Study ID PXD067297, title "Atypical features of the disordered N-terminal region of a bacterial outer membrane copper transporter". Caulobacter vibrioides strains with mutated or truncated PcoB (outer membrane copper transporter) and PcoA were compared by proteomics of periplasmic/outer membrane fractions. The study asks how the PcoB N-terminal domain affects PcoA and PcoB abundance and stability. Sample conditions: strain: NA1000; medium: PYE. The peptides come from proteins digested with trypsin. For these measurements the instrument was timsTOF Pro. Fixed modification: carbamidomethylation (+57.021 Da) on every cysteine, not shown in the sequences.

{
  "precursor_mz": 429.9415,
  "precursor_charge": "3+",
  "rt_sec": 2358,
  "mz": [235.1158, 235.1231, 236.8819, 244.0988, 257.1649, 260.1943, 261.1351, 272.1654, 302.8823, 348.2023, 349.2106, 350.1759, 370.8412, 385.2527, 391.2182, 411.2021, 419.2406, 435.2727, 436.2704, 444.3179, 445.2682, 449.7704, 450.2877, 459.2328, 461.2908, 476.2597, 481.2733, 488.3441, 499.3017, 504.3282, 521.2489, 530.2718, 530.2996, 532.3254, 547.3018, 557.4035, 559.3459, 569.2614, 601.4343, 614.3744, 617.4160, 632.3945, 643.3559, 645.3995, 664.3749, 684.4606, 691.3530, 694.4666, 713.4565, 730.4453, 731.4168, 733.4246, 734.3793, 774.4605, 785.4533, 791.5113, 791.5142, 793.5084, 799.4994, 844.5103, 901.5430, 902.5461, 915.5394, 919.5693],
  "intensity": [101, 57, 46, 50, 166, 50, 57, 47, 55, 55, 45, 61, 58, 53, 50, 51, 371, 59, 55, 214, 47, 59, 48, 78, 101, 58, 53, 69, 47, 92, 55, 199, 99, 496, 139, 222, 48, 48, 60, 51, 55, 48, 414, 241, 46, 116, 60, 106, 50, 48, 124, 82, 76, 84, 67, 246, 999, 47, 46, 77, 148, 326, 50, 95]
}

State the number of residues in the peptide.
Length: 12 residues.

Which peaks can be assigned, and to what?
260.1943  y(2)
444.3179  y(4)
557.4035  y(5)
694.4666  y(6)
791.5142  y(7)
919.5693  y(8)
731.4168  b(7)
844.5103  b(8)
915.5394  b(9)
902.5461  y(8)-NH3
348.2023  PHL internal
419.2406  PHLA internal
435.2727  HLAL internal
476.2597  LQPH internal
532.3254  PHLAL internal

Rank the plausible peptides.
IAALQPHLALLK (confidence 99%)

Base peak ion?
The peak at m/z 791.5142 comes from y(7), that is, the last 7 residues (PHLALLK), charge 1+.